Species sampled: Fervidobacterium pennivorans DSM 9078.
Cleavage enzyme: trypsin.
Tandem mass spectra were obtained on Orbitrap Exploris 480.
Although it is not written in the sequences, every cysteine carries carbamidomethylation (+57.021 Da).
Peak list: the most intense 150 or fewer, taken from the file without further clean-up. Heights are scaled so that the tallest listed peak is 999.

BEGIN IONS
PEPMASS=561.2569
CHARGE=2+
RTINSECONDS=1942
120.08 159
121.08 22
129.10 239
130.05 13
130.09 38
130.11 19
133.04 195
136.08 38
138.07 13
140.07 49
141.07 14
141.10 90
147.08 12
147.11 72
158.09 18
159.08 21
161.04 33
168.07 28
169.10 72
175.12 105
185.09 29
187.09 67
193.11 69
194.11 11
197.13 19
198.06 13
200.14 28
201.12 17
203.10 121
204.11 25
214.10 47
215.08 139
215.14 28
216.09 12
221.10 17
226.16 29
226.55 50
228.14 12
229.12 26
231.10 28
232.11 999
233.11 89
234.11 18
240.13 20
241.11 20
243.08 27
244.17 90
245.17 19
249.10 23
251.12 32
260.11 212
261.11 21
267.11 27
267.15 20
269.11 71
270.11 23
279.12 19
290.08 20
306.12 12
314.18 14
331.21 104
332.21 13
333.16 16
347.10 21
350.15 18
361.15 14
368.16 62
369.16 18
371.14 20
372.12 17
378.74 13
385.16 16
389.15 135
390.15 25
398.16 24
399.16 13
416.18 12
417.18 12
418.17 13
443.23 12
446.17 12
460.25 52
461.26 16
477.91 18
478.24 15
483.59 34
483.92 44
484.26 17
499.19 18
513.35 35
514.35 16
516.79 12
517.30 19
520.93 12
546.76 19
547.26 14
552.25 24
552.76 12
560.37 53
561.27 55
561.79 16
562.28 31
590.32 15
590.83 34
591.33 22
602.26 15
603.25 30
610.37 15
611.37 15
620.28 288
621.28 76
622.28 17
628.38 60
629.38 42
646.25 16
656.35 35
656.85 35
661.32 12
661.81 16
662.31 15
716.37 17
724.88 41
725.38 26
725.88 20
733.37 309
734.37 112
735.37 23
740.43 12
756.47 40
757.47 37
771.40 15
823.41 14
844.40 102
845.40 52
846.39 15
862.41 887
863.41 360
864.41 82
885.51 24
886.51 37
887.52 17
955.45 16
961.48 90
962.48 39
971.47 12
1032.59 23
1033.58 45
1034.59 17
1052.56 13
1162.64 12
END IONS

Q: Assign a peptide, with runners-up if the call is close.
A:
  CVEICEGVR	99%

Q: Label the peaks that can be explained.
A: 175.12 is y1, 331.21 is y3, 460.25 is y4, 620.28 is y5, 733.37 is y6, 862.41 is y7, 961.48 is y8, 260.11 is b2, 389.15 is b3, 158.09 is y1-NH3, 314.18 is y3-NH3, 443.23 is y4-NH3, 603.25 is y5-NH3, 844.40 is y7-H2O, 371.14 is b3-H2O, 133.04 is a1, 232.11 is a2, 361.15 is a3, 552.25 is prec-H2O++, 201.12 is int. VE-CO, 229.12 is int. VE, 290.08 is int. CE, 347.10 is int. CEG, 446.17 is int. CEGV, 233.11 is a2 isotope, 261.11 is b2 isotope, 332.21 is y3 isotope, 390.15 is b3 isotope, 461.26 is y4 isotope, 552.76 is prec-H2O++ isotope, 621.28 is y5 isotope, 734.37 is y6 isotope, 735.37 is y6 2nd isotope, 845.40 is y7-H2O isotope, 863.41 is y7 isotope, 864.41 is y7 2nd isotope, 962.48 is y8 isotope
Probable co-eluting peptide: TEHMFFEKDRIPK (3+), giving 147.11 is y1, 231.10 is b2, 244.17 is y2, 368.16 is b3, 499.19 is b4, 513.35 is y4, 628.38 is y5, 756.47 is y6, 885.51 is y7